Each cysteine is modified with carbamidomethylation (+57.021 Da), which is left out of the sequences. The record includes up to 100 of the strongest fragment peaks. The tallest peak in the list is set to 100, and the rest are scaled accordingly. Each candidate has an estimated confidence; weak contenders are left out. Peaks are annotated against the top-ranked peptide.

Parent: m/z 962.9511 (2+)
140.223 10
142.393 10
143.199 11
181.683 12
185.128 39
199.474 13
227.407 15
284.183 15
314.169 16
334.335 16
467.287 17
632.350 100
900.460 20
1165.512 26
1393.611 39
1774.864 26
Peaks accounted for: 185.128 -> b2, 314.169 -> b3, 632.350 -> y5, 1165.512 -> y10, 1393.611 -> y12
Putative peptide: LAEAFDITDDSDPFNVR - 0.90
Mods: none | Formula: C84H125N21O31 | Monoisotopic mass: 1923.8850 Da | Backbone bonds with an ion: 5 of 16

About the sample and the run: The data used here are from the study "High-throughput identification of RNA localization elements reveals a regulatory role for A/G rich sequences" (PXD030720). Taxonomy: Mus musculus. Digested with trypsin. The instrument was Q Exactive HF. Fragment m/z values are singly charged equivalents where a charge could be assigned, and as recorded otherwise.